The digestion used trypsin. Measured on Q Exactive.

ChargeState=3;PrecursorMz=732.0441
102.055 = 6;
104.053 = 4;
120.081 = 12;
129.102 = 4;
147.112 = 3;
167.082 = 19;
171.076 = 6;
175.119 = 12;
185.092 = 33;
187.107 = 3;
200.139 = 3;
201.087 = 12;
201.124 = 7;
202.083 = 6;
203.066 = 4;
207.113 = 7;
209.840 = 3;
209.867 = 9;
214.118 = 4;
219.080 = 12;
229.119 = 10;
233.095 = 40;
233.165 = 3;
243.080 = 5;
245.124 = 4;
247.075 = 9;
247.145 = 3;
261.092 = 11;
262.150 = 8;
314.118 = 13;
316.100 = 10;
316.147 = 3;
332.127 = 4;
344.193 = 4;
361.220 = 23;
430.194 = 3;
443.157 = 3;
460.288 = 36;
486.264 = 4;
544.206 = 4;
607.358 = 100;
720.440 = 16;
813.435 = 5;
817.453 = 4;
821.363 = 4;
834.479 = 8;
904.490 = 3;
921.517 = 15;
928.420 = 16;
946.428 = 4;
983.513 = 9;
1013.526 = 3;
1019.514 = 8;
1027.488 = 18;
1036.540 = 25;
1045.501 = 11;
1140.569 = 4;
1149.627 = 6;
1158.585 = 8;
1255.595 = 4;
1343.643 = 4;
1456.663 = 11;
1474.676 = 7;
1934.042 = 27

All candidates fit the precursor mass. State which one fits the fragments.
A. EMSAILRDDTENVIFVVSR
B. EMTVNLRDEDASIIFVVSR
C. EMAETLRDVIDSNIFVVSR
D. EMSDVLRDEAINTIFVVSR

(C)

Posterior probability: 99%
Peaks accounted for: y1 (175.119) | y2 (262.150) | y3 (361.220) | y4 (460.288) | y5 (607.358) | y6 (720.440) | y7 (834.479) | y8 (921.517) | y9 (1036.540) | y10 (1149.627) | y17 (1934.042) | b2 (261.092) | b3 (332.127) | b8 (946.428) | b9 (1045.501) | b10 (1158.585) | b13 (1474.676) | y2-NH3 (245.124) | y3-NH3 (344.193) | y7-NH3 (817.453) | y8-NH3 (904.490) | y9-NH3 (1019.514) | b2-H2O (243.080) | b3-H2O (314.118) | b4-H2O (443.157) | b5-H2O (544.206) | b8-H2O (928.420) | b9-H2O (1027.488) | b10-H2O (1140.569) | b11-H2O (1255.595) | b13-H2O (1456.663) | a1 (102.055) | a2 (233.095) | internal VS (187.107) | internal AE (201.087) | internal ID-CO (201.124) | internal SN (202.083) | internal DS (203.066) | internal ID (229.119) | internal FV (247.145) | internal IDSN (430.194) | internal TLRD (486.264) | imm. M (104.053) | imm. F (120.081)